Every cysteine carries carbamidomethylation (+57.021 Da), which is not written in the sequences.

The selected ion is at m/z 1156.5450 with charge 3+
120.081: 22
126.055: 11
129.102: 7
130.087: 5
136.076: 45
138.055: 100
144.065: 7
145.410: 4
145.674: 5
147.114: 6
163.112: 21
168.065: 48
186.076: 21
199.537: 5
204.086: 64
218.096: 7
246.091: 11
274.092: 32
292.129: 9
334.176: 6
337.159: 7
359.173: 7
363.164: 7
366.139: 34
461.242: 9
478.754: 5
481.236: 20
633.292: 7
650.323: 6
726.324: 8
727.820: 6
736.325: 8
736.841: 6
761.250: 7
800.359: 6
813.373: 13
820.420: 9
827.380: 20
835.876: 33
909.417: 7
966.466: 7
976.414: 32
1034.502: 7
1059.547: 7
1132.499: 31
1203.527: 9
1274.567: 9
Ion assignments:
mz,ion
147.11,y1 +K
481.24,y4 +GNY
726.32,y6 +NM
976.41,y8 +YS
1132.50,y10 +GV
1203.53,y11 +A
1274.57,y12 +A
337.16,b3 +QHA
650.32,b6 +LAE
820.42,b8 +GL
461.24,b9(2+) +T
736.33,b13(2+)
800.36,b14(2+) +Q
835.88,b15(2+) +A
909.42,b16(2+) +F
129.10,y1-18
130.09,y1-17
633.29,b6-17
727.82,b13-17(2+)
827.38,b15-17(2+)
218.10,NM-28 internal
246.09,NM internal
292.13,YQ internal
334.18,VYA internal
363.16,YQA internal
120.08,imm F
136.08,imm Y
Best hit: QHALAEGLTEEEYQAFLVYAAGVYSNMGNYK as its M+1 isotope
How sure: 0.90
Runners-up: none
PTMs: none
Molecular formula: C156H228N38O50S
Share of listed intensity explained: 46%
Species: Homo sapiens
Order not shown by the fragments: Q1-A3, L4-E6, G7-L8, E10-Y13, L17-Y19, G22-V23, Y24-S25, N26-M27, G28-Y30

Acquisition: The specimen is from Homo sapiens. For digestion, trypsin was used. Fragmentation used: HCD.